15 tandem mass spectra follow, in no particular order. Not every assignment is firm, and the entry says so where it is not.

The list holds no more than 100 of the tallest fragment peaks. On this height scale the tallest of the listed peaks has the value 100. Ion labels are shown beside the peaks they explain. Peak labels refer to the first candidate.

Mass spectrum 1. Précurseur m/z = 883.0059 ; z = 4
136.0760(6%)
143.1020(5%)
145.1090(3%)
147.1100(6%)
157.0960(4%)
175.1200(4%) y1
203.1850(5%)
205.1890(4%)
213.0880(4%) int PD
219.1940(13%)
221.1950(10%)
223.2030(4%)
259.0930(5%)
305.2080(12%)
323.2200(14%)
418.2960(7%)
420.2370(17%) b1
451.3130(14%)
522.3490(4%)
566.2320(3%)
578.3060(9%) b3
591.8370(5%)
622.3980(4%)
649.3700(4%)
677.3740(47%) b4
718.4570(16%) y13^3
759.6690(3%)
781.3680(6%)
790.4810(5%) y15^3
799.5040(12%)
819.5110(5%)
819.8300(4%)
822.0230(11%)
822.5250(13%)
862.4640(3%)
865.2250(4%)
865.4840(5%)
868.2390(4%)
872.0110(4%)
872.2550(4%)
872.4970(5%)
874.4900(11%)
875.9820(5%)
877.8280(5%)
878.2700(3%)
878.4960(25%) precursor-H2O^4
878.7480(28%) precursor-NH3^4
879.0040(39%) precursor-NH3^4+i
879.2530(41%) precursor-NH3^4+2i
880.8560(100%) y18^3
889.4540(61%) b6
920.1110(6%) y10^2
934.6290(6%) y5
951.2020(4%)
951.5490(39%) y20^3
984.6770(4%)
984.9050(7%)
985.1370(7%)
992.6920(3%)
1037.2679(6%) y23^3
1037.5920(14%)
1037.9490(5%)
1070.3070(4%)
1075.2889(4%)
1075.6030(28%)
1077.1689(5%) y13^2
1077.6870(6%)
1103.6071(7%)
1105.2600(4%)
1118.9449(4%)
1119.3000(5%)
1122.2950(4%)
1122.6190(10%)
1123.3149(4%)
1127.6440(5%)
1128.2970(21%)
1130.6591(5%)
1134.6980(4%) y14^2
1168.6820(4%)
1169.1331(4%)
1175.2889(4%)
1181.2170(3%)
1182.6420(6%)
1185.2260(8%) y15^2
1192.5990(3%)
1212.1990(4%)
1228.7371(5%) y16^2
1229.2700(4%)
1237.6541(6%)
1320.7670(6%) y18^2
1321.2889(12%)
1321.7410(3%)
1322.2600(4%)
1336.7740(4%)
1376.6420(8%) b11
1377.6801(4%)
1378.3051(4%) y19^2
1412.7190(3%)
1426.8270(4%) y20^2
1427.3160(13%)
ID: [+304.2054]-DGTVPDPSSTDNAEFK[+304.2054]IVLTIIK[+304.2054]R
Certainty: 95%

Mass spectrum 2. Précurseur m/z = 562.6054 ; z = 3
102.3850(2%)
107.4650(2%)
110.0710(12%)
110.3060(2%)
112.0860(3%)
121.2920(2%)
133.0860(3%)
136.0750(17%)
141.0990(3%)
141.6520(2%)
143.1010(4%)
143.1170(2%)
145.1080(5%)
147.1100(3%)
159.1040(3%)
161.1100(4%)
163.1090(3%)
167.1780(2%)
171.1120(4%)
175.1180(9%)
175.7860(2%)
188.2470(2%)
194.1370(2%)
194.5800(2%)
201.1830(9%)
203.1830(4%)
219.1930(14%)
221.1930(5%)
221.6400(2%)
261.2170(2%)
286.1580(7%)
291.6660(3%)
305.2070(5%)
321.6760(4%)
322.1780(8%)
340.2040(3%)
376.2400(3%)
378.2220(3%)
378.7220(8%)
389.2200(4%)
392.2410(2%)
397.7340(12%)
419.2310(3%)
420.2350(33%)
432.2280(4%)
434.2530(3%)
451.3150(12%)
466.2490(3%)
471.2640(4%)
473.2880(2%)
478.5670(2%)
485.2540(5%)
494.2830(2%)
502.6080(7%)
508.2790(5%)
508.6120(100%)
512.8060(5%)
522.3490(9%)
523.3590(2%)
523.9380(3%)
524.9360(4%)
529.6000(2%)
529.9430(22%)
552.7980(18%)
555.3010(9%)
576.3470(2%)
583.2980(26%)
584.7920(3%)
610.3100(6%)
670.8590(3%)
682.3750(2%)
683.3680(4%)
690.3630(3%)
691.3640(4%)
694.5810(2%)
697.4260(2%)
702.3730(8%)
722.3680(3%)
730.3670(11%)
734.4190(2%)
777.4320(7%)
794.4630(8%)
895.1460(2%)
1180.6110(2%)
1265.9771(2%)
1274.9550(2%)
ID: no confident match

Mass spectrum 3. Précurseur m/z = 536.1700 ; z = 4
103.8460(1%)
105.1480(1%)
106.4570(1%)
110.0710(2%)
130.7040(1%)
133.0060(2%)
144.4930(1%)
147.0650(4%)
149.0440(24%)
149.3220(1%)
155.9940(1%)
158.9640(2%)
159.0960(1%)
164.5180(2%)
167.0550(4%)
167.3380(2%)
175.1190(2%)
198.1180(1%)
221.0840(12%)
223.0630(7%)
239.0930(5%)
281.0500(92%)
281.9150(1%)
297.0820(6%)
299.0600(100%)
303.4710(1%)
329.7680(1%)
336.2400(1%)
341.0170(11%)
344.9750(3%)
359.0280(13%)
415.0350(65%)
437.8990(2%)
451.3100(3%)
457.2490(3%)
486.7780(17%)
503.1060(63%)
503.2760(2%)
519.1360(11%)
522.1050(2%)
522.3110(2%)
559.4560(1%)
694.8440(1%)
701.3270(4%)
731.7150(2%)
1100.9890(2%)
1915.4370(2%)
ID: unknown

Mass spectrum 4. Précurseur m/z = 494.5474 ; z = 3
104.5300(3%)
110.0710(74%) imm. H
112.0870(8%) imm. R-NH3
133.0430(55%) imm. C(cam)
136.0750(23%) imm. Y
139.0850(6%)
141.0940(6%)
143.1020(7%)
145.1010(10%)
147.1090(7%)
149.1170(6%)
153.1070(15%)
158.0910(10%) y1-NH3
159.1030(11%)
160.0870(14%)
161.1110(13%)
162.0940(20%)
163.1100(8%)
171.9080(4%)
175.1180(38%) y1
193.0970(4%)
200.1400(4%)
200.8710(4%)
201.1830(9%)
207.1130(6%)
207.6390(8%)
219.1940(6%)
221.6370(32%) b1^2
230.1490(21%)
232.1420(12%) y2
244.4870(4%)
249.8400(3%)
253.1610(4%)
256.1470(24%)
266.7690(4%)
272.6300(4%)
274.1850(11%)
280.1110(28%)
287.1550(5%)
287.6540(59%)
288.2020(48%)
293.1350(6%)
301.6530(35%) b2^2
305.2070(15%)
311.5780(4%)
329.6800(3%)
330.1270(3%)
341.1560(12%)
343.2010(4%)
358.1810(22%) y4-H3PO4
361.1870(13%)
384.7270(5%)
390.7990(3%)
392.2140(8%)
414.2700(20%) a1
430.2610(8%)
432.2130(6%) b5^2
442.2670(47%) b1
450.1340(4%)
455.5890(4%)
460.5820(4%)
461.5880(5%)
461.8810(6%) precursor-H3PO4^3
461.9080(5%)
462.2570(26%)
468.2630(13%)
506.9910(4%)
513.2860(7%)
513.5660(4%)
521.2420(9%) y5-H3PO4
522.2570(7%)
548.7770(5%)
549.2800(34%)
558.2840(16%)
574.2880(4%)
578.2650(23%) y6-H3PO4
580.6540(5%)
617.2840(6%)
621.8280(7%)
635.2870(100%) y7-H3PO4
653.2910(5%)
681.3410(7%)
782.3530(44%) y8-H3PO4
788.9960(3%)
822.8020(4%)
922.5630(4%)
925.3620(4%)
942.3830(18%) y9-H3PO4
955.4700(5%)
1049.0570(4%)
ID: [+304.2054]-HC[+57.0215]FGGYGS[+79.9663]GR
Certainty: 30%

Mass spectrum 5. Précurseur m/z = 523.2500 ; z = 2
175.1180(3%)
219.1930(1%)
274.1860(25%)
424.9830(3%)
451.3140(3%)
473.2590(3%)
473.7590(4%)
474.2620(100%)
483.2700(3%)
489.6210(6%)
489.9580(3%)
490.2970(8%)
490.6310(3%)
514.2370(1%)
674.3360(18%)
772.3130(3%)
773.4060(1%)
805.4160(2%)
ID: unassigned

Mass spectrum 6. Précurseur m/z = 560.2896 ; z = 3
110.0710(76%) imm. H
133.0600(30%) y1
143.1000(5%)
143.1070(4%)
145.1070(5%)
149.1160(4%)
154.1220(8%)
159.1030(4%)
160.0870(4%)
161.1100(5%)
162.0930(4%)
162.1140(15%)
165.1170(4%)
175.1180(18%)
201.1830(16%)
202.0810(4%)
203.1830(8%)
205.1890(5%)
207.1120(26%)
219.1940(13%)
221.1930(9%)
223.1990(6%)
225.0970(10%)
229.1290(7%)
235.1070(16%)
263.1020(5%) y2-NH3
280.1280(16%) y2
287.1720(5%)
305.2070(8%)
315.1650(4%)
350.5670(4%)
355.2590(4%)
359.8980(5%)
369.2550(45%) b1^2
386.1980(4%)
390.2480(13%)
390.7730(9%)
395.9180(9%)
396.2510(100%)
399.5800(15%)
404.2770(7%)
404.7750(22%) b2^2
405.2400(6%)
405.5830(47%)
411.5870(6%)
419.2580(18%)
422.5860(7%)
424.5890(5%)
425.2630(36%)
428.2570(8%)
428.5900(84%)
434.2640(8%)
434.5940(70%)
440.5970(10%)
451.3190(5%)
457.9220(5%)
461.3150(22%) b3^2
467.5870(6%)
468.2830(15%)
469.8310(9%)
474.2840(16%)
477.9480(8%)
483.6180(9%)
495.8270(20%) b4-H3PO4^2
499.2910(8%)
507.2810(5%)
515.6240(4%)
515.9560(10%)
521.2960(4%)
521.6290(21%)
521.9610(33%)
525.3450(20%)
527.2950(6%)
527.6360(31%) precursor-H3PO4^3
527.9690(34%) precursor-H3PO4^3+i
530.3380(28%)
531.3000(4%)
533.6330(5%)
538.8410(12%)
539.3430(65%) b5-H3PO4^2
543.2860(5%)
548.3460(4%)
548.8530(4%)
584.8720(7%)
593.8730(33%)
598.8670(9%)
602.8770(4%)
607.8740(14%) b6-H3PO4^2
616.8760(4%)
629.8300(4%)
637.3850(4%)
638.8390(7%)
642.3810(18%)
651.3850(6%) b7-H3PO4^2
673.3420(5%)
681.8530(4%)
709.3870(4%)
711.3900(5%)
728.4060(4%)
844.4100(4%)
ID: [+304.2054]-K[+304.2054]ALS[+79.9663]SHSFN
Certainty: 30%

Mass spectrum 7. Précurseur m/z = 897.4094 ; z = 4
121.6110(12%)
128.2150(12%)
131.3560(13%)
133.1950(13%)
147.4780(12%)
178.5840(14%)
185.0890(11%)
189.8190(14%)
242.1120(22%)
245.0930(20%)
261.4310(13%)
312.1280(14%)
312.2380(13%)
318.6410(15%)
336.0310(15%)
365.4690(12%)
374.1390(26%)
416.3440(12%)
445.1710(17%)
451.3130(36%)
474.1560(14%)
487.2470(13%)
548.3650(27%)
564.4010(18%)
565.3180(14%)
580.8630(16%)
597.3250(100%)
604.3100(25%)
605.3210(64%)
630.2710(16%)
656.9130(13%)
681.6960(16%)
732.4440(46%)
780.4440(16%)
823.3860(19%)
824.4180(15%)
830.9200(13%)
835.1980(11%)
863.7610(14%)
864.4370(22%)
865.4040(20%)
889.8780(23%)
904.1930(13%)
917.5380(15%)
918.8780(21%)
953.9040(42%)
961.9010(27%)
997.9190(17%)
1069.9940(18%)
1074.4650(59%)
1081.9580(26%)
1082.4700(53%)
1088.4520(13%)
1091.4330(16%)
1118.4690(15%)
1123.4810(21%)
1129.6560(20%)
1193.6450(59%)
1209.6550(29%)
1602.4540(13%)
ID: unidentified

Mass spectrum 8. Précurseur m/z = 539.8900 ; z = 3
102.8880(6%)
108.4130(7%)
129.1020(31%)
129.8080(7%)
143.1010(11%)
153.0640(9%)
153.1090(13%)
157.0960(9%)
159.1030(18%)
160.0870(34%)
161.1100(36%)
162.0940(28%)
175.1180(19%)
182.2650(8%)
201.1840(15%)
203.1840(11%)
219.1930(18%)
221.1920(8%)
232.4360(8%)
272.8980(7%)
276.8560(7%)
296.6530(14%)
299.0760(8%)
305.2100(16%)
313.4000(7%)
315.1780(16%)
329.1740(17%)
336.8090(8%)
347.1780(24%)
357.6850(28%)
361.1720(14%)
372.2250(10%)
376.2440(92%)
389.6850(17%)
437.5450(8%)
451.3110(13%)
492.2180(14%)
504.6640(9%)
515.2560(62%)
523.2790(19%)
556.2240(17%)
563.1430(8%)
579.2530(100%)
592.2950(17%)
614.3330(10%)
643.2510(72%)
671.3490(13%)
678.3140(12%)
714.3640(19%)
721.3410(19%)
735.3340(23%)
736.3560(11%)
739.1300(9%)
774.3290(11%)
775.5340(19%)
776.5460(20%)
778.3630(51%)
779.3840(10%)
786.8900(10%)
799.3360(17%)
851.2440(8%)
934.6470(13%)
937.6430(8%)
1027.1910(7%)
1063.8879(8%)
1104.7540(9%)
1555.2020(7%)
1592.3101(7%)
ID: not identified

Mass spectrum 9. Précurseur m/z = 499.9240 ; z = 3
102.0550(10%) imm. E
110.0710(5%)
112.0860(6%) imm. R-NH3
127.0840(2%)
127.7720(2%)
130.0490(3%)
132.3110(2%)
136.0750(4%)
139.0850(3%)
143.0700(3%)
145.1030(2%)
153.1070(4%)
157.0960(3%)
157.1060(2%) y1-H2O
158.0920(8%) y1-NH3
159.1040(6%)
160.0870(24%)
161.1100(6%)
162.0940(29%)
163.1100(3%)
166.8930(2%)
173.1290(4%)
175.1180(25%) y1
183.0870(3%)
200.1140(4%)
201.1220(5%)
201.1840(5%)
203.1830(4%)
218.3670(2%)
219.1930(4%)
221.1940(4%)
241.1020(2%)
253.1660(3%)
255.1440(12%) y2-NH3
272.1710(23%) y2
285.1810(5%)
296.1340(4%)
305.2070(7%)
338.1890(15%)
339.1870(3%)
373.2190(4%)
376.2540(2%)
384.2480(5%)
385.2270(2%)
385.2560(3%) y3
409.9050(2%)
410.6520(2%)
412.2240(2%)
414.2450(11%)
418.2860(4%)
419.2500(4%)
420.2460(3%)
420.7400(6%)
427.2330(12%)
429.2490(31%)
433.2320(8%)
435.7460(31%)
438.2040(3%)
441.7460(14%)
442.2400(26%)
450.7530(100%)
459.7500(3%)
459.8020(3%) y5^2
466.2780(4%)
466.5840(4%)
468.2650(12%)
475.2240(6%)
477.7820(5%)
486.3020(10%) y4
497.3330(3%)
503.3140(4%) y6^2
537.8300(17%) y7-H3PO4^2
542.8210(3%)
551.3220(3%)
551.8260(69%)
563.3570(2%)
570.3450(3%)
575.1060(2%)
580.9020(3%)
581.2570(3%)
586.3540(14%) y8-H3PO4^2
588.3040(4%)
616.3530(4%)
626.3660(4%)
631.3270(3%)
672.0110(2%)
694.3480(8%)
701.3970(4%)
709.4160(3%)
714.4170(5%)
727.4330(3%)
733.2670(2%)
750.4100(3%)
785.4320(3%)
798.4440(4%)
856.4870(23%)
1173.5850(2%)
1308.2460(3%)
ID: [+42.0106]-GEPS[+79.9663]SK[+304.2054]TLPR
Certainty: 95%

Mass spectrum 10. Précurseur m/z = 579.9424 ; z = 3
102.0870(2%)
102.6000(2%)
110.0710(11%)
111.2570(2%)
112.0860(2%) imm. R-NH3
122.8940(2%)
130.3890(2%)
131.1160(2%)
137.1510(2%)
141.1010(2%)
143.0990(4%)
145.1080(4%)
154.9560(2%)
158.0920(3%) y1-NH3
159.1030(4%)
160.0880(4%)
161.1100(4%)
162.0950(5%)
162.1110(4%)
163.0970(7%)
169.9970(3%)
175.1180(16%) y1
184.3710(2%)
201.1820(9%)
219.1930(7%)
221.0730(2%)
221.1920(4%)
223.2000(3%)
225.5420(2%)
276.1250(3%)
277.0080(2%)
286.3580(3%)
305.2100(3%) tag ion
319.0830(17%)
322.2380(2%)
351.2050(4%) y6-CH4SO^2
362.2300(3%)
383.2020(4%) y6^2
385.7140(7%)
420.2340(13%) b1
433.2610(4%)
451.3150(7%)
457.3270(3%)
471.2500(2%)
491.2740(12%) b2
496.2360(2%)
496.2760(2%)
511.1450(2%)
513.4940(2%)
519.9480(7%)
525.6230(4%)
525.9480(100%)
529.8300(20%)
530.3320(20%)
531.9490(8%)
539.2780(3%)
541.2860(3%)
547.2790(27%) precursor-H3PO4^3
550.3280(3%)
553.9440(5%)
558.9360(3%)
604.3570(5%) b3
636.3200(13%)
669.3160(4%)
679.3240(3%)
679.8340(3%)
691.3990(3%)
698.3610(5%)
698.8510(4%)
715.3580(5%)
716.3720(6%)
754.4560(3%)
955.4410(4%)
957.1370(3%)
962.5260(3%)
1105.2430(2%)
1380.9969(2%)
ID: [+304.2054]-DAISDS[+79.9663]LRSSM[+15.9949]R
Certainty: 40%
Could also be: [+304.2054]-DAIS[+79.9663]DSLRSSM[+15.9949]R 15%; [+304.2054]-DAISDSLRS[+79.9663]SM[+15.9949]R 10%
These differ only in where the modification sits.

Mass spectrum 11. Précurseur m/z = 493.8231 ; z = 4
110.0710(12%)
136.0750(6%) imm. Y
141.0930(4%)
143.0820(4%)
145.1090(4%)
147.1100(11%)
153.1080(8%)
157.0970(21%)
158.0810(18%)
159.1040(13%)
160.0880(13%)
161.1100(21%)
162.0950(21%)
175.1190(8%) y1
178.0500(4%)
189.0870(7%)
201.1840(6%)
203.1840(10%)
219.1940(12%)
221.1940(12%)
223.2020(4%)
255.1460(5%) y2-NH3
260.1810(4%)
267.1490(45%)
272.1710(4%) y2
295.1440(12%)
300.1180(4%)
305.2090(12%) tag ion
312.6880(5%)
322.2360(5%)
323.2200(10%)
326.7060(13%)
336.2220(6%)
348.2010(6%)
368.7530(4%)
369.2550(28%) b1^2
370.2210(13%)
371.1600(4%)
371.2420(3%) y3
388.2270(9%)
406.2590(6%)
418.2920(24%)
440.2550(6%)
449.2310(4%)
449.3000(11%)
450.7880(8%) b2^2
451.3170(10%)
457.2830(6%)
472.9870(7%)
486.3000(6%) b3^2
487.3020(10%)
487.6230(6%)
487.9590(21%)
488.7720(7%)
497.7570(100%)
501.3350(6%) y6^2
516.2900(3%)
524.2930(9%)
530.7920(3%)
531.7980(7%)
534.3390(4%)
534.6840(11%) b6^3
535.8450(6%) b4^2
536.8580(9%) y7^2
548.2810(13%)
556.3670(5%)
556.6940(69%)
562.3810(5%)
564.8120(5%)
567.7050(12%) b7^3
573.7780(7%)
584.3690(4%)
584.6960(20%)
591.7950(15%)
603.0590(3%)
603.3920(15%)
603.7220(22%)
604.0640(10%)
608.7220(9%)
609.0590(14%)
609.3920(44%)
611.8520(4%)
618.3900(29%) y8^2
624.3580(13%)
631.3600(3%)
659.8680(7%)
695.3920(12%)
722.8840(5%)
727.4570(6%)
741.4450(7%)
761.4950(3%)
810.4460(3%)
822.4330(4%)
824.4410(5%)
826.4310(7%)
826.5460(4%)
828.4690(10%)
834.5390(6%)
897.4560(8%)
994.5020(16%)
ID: [+304.2054]-K[+304.2054]YAVVK[+304.2054]VPR
Certainty: 65%

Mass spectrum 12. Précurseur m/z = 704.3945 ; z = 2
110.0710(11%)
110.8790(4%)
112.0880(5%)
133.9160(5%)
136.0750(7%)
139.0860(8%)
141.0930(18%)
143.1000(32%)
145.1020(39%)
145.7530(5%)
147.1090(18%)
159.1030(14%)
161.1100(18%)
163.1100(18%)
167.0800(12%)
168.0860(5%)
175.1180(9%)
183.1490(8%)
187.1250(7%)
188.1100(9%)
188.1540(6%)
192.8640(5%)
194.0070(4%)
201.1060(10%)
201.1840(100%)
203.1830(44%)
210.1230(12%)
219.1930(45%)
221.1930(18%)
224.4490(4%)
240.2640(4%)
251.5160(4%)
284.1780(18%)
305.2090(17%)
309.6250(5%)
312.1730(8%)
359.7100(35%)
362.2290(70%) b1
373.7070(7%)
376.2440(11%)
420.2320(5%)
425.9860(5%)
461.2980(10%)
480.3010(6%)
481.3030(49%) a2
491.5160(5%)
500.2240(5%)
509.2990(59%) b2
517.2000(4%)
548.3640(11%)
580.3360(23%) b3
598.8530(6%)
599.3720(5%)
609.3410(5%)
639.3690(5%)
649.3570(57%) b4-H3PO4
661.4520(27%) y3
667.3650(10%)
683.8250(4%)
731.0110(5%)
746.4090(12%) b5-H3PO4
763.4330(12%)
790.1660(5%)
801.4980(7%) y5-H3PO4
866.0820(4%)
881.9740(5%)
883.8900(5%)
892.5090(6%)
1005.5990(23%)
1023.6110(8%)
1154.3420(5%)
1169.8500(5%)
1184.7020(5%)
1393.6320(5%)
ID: [+304.2054]-GFAS[+79.9663]PK[+304.2054]I
Certainty: 45%

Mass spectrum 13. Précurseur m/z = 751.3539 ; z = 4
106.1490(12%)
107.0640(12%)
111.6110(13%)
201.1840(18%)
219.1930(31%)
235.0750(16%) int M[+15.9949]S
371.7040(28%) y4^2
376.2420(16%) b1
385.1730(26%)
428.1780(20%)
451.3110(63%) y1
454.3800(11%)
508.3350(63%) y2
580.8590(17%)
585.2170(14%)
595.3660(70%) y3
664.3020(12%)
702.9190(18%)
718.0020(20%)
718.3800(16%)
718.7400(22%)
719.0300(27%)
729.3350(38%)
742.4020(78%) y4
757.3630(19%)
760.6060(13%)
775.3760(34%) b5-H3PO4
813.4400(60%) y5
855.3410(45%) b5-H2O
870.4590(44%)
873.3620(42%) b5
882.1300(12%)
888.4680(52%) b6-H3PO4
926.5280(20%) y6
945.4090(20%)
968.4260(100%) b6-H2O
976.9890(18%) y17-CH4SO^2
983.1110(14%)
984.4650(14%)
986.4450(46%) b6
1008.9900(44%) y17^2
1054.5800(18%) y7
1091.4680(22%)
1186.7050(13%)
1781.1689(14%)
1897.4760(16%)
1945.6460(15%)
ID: [+304.2054]-AQS[+79.9663]DSIPDATSGM[+15.9949]SSLQLAM[+15.9949]SGK[+304.2054]
Certainty: 90%

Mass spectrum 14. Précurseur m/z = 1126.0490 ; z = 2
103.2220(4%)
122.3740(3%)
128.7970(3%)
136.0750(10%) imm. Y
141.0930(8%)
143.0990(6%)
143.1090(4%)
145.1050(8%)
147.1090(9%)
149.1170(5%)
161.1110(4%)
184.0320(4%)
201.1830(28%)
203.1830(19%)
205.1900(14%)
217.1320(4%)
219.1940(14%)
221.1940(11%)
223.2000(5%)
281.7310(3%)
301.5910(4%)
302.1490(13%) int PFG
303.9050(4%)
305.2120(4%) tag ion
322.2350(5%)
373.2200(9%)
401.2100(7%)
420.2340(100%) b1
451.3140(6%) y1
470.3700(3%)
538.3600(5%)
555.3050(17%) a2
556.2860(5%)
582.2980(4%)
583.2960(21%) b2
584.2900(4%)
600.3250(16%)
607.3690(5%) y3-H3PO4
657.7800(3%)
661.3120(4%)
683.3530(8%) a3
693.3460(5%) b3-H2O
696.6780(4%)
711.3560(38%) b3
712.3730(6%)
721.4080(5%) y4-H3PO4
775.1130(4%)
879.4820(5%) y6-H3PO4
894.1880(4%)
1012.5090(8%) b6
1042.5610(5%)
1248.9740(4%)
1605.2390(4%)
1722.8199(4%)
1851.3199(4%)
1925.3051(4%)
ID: [+304.2054]-DYQPFGVYSANSS[+79.9663]K[+304.2054]
Certainty: 65%
Could also be: [+304.2054]-DYQPFGVYSANS[+79.9663]SK[+304.2054] 35%
These differ only in where the modification sits.

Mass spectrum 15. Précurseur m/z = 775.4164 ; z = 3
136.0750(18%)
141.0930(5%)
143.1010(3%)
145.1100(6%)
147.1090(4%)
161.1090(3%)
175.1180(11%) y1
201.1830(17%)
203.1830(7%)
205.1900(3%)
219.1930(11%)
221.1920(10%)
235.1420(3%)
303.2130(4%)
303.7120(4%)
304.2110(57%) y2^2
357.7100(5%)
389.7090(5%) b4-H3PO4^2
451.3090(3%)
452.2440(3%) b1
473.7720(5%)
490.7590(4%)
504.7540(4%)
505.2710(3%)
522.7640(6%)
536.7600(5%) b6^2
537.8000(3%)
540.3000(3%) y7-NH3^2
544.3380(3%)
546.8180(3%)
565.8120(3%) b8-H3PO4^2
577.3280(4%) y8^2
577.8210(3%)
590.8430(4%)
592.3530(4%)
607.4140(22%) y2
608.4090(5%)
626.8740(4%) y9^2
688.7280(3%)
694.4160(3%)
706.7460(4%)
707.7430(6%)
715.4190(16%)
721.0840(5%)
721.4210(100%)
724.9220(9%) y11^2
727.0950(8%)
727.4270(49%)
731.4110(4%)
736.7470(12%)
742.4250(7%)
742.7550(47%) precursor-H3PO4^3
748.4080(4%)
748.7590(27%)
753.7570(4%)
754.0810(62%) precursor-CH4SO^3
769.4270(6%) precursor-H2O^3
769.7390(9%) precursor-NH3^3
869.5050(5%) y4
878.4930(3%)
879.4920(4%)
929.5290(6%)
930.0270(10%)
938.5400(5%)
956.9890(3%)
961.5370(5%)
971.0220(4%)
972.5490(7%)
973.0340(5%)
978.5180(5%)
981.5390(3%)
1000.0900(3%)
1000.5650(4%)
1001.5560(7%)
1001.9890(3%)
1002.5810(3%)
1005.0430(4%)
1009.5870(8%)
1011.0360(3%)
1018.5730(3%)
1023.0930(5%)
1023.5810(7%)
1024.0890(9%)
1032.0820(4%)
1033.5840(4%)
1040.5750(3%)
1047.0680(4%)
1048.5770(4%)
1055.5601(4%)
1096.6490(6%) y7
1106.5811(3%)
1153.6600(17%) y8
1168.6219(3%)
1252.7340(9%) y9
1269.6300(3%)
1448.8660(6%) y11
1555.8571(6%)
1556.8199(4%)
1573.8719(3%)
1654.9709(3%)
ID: [+304.2054]-M[+15.9949]RS[+79.9663]TPVVGGGLFDK[+304.2054]R
Certainty: 50%
Could also be: [+304.2054]-M[+15.9949]RST[+79.9663]PVVGGGLFDK[+304.2054]R 45%
These differ only in where the modification sits.

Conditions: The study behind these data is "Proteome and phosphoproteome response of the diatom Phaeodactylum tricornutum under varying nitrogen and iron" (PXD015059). The sample derives from Phaeodactylum tricornutum. Proteins were digested with trypsin. The instrument in this experiment was LTQ Orbitrap Velos.